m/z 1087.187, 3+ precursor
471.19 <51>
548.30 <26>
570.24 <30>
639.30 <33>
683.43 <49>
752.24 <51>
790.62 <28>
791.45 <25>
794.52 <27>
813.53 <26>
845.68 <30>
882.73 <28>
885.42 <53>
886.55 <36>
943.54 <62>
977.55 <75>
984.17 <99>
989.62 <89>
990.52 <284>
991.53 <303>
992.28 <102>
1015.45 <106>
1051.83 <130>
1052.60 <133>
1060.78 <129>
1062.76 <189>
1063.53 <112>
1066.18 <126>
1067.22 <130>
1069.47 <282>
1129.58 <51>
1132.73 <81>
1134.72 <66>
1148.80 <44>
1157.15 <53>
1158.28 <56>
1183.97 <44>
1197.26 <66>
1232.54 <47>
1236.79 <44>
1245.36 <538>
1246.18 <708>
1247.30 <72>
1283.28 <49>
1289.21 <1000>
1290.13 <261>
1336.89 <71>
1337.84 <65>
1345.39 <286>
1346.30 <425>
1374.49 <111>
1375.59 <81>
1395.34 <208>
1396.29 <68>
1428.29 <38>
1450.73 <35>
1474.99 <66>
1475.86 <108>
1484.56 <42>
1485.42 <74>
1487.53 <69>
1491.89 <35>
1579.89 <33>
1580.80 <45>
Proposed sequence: FYC(cam)VLSPEASEDDLNR(+6)LDSVAC(cam)DVLFSK(+4), probability 0.90
Modified residues: carbamidomethylation on C3, a heavy SILAC label on R16, carbamidomethylation on C22 and a SILAC label on K28
Calculated mass: 3258.5458 Da
Explained intensity: 30%
Cleavages seen: 9 of 27
Source protein: E3 ubiquitin-protein ligase UBR4 (UBR4, Q5T4S7)
Residues: 932-959
Order not fixed by the main ion series: F1-Y2, A9-D18, S19-V20, A21-K28
Peak identities: 1289.21 is y23++, 1245.36 is y22++, 1395.34 is y25++, 1066.18 is b18++, 984.17 is y26+++, 1132.73 is y20++, 1197.26 is y21++, 943.54 is y8+, 1129.58 is y10+, 471.19 is b3+, 683.43 is b5+, 570.24 is b4+

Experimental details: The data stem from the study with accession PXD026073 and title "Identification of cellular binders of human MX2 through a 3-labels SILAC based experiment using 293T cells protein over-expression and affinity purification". Taxonomy: Homo sapiens. Recorded for this sample: strain: 293T; material: cell lysate; extract: streptavidin affinity purification. Protease for the digest: trypsin. Instrument | LTQ Orbitrap Velos. Expect fragment mass errors of up to 0.5 m/z.